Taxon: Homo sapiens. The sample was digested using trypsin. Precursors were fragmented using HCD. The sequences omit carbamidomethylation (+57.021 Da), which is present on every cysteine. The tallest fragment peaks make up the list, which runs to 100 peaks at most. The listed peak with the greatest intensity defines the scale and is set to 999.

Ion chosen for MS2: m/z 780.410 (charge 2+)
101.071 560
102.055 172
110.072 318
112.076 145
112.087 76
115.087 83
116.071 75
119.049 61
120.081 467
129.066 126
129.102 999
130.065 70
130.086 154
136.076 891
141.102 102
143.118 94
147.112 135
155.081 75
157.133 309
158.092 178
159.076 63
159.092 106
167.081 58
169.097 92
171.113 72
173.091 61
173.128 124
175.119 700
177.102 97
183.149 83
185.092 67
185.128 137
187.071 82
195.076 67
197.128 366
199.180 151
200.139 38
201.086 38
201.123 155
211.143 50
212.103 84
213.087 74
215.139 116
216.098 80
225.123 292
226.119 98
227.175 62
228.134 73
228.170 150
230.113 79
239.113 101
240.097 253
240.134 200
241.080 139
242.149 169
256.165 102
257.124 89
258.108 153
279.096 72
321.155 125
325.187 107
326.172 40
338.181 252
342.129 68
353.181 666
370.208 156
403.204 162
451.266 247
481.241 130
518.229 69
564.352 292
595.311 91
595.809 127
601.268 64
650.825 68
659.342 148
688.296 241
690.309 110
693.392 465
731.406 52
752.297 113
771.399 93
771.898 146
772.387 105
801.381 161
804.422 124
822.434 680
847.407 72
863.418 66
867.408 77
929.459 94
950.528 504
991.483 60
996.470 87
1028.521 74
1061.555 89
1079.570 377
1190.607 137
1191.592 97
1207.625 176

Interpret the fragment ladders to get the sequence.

Precursor (2+) at m/z 780.410: neutral mass 1558.805 Da.

The y ions, taken from the C-terminus, build up from water plus a proton (19.018):
y1 175.119: +156.101 = R
y2 338.181: +163.062 = Y
y3 451.266: +113.085 = L/I
y4 564.352: +113.086 = L/I
y5 693.392: +129.040 = E
y6 822.434: +129.042 = E
y7 950.528: +128.094 = K
y8 1079.570: +129.042 = E
y9 1207.625: +128.055 = Q
Spacing between the final y ion and MH+: 352.19 = an open gap

b series, N-terminal residue first, counted from a proton (1.007):
b ion 225.123: +224.116 = an open gap
b ion 353.181: +128.058 = Q
b ion 481.241: +128.060 = Q
b ion 996.470: +515.229 = an open gap

The steps fix <gap 224.116>QQEKEELLYR, where a mass stands for residues that they leave open. Each L may be isoleucine.

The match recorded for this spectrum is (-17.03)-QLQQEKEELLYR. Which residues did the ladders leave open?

- (-17.03)-QL: calculated 224.116, observed 224.116
The whole peptide comes to 1558.799 Da, against 1558.805 measured.

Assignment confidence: very strong, 99%
Interpreted peaks: 101.071: Imm-Q | 102.055: Imm-E | 112.087: Imm-R-NH3 | 136.076: Imm-Y | 158.092: y1-NH3 | 175.119: y1 | 197.128: a2 | 199.180: int(LL-CO) | 225.123: b2 | 227.175: int(LL) | 230.113: int(QE-CO) | 240.097: int(QE-H2O) | 242.149: int(LQ) | 257.124: int(QQ) | 258.108: int(QE) | 321.155: y2-NH3 | 325.187: a3 | 338.181: y2 | 353.181: b3 | 370.208: int(LQQ) | 403.204: y6-NH3 2+ | 451.266: y3 | 481.241: b4 | 564.352: y4 | 595.311: y9-H2O 2+ | 595.809: y9-NH3 2+ | 659.342: y10-H2O 2+ | 693.392: y5 | 771.399: precursor-H2O 2+ | 771.898: precursor-NH3 2+ | 804.422: y6-H2O | 822.434: y6 | 950.528: y7 | 996.470: b8 | 1061.555: y8-H2O | 1079.570: y8 | 1190.607: y9-NH3 | 1207.625: y9